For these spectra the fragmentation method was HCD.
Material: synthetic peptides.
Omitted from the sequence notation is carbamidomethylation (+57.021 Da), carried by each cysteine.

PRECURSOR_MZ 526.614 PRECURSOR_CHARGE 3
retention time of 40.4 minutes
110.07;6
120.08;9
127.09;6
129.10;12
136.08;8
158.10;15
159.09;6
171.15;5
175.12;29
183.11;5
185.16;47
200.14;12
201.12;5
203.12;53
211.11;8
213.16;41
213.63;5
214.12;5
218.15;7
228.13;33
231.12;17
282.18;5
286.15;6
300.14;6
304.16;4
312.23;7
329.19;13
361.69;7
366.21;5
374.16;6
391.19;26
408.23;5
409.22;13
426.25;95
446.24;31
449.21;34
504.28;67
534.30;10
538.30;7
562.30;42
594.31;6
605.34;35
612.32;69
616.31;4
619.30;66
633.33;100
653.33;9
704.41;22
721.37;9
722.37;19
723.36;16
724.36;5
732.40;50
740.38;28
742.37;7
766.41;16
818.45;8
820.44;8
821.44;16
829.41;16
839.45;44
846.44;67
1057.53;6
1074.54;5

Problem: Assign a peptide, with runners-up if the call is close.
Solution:
1. RYEIAVNLDLSER (confidence 99%)

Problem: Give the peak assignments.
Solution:
mz,ion
136.08,immonium Y
175.12,y1
183.11,int LS-H2O
200.14,int NL-CO
201.12,int LS
214.12,int VN
228.13,int NL
286.15,y2-H2O
304.16,y2
374.16,y3-NH3
391.19,y3
449.21,b3
504.28,y4
534.30,a4
562.30,b4
605.34,a5
616.31,b5-NH3
619.30,y5
633.33,b5
704.41,a6
732.40,b6
818.45,a7
846.44,b7
1057.53,b9-NH3

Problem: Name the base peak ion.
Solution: That's b5 at m/z 633.33, in other words the first 5 residues (RYEIA), charge 1+.